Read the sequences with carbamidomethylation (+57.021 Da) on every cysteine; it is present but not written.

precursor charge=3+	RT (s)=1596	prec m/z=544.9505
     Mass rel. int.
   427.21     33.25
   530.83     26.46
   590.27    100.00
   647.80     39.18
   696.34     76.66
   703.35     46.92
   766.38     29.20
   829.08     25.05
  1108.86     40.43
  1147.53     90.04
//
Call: LKPFGCNLLYHDR [0.99]
Elemental formula: C74H113N21O19S
Calculated mass: 1631.8242 Da
Mass error: +3.3 ppm
Intensity explained: 76%
Cleavages seen: 6 of 12
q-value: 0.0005
Peak identities: 427.21 = y3; 590.27 = y4; 1147.53 = y9; 647.80 = y10²⁺; 696.34 = y11²⁺; 703.35 = b6

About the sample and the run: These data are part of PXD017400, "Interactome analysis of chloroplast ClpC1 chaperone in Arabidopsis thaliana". Sample origin: Arabidopsis thaliana. Recorded for this sample: material: rosette leaf, StrepTactin affinity eluate. The proteins had been digested by trypsin. Spectra were acquired on Q Exactive.